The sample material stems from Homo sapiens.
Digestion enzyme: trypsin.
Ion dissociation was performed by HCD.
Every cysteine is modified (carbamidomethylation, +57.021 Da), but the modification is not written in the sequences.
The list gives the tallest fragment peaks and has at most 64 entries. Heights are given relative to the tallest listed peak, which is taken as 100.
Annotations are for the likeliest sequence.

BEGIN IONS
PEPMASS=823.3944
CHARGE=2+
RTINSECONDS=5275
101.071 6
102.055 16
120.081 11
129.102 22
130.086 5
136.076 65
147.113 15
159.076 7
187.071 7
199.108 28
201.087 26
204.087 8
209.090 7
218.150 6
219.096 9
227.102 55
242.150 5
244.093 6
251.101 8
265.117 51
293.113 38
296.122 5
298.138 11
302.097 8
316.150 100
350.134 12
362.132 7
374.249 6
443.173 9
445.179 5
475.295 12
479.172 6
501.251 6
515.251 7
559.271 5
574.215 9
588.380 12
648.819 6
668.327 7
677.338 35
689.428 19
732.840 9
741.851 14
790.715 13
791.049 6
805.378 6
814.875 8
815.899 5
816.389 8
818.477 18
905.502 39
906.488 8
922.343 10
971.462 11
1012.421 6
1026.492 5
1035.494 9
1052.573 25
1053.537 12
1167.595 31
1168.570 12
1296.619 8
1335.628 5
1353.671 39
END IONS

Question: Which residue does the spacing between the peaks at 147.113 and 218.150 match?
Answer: Observed 71.037, residue mass 71.037, matched to alanine (A).

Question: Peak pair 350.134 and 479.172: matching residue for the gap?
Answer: The residue matching the gap of 129.038 is glutamate (E), residue mass 129.043.

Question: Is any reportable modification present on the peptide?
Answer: No reportable modification.

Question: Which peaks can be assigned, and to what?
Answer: 147.113 y1 +K, 218.150 y2 +A, 374.249 y3 +R, 475.295 y4 +T, 588.380 y5 +L, 689.428 y6 +T, 818.477 y7 +E, 905.502 y8 +S, 1052.573 y9 +F, 1167.595 y10 +D, 1296.619 y11 +E, 648.819 y11 2+, 1353.671 y12 +G, 677.338 y12 2+, 741.851 y13 2+ +E, 293.113 b2 +YE, 350.134 b3 +G, 479.172 b4 +E, 129.102 y1-H2O, 130.086 y1-NH3, 1335.628 y12-H2O, 668.327 y12-H2O 2+, 732.840 y13-H2O 2+, 265.117 a2, 814.875 prec-NH3 2+, 159.076 internal-EG-CO, 187.071 internal-EG, 302.097 internal-GED, 102.055 Imm-E, 120.081 Imm-F, 136.076 Imm-Y

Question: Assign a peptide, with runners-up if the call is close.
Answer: YEGEDFSETLTRAK
Estimated probability: 0.90
Other possibilities: none in contention

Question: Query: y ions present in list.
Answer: y1, y2, y3, y4, y5, y6, y7, y8, y9, y10, y11, y12 and y13.

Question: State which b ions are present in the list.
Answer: b2, b3 and b4.